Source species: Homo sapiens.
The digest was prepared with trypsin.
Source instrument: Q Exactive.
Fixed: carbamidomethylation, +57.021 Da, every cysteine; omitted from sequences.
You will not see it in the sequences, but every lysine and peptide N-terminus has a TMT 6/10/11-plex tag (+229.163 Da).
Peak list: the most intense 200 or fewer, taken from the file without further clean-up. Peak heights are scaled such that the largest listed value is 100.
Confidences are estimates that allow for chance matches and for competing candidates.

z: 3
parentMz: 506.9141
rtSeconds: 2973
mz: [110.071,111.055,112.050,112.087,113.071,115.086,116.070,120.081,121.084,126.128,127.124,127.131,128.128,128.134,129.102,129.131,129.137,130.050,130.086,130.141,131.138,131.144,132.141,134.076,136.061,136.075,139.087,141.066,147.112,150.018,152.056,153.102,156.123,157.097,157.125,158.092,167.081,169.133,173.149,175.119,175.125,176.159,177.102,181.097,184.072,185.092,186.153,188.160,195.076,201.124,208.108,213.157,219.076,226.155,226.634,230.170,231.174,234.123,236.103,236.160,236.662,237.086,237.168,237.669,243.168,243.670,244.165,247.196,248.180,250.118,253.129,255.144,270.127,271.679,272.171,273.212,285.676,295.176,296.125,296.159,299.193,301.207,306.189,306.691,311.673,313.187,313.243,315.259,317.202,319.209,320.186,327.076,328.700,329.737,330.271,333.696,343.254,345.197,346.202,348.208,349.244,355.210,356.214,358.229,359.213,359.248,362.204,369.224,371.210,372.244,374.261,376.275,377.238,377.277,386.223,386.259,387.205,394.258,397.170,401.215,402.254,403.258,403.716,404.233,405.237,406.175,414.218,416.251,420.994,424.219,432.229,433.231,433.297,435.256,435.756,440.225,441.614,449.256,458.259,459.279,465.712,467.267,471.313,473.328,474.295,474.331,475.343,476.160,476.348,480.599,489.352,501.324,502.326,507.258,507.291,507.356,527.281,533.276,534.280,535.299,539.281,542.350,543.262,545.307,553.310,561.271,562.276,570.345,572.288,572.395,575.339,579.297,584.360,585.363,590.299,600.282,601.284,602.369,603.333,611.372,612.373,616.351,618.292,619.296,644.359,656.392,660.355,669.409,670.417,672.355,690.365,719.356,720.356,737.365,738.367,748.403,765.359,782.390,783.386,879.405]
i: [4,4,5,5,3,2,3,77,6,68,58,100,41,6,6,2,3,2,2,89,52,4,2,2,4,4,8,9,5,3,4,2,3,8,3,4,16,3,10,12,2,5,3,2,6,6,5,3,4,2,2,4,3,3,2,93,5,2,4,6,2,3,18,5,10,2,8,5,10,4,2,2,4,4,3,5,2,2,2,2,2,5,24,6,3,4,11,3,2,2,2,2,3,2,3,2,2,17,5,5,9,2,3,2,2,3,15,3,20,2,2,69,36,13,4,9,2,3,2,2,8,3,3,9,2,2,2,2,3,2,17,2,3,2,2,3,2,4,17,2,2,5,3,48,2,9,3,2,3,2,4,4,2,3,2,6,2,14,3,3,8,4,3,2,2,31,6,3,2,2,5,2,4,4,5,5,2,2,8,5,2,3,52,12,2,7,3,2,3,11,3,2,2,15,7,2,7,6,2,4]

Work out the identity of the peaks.
120.081 imm F, 121.084 imm F iso1, 126.128 reporter, 127.124 reporter, 127.131 reporter, 128.128 reporter, 128.134 reporter, 129.131 reporter, 129.137 reporter, 130.141 reporter, 131.138 reporter, 131.144 reporter, 132.141 reporter iso1, 230.170 cleaved tag, 231.174 cleaved tag iso1, 237.168 y2 2+, 237.669 y2 2+ iso1, 271.679 y3-H3PO4 2+, 317.202 a1, 328.700 y4-H3PO4 2+, 345.197 b1, 346.202 b1 iso1, 359.248 y1-NH3, 376.275 y1, 377.277 y1 iso1, 404.233 a2, 405.237 a2 iso1, 414.218 b2-H2O, 432.229 b2, 433.231 b2 iso1, 473.328 y2, 474.331 y2 iso1, 533.276 a3, 534.280 a3 iso1, 542.350 y3-H3PO4, 543.262 b3-H2O, 561.271 b3, 562.276 b3 iso1, 590.299 a4, 600.282 b4-H2O, 601.284 b4-H2O iso1, 618.292 b4, 619.296 b4 iso1, 656.392 y4-H3PO4, 737.365 a5, 738.367 a5 iso1, 765.359 b5, 879.405 b6

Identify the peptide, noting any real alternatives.
  DSEGFNS[+79.9663]PK	0.99

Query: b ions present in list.
b1, b2, b3, b4, b5 and b6.

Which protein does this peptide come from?
Centriolar coiled-coil protein of 110 kDa (CCP110, O43303), residues 164 to 172.